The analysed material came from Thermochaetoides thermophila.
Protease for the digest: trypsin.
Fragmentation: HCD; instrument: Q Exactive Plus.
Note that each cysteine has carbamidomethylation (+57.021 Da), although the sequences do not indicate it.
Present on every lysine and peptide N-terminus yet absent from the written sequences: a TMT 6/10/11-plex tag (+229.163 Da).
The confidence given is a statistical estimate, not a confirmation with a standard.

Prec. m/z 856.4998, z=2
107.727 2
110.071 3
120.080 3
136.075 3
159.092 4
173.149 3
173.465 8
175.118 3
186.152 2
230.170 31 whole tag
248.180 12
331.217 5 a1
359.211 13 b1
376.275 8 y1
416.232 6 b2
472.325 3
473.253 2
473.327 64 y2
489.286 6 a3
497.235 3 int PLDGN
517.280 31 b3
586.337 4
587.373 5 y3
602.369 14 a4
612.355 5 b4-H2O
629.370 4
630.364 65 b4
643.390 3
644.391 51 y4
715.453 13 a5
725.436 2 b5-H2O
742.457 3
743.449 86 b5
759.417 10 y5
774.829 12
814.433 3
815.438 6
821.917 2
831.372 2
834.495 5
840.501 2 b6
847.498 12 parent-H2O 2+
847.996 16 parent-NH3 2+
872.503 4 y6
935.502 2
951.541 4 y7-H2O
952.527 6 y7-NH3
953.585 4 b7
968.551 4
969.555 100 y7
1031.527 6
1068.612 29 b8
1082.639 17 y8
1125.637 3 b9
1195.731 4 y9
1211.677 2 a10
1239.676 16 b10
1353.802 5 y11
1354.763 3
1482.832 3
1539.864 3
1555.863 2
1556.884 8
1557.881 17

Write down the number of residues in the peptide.
It contains 12 residues.

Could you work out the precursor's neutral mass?
Subtract 1.00728 from the m/z and multiply the result by 2: 1710.985 Da.

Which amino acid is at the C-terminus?
The residue is lysine (K).

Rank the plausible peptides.
EGTIIPLDGNPK (confidence 99%)

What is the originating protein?
alpha-glucosidase (CTHT_0031850, G0S4V9, Chaetomium thermophilum), residues 592 to 603.

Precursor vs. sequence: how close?
Calculation gives m/z 856.5034, hence an error of -4.2 ppm.

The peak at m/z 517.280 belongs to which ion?
m/z 517.280 represents b3, namely the first 3 residues (EGT), charge 1+.

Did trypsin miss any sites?
Missed cleavages: none.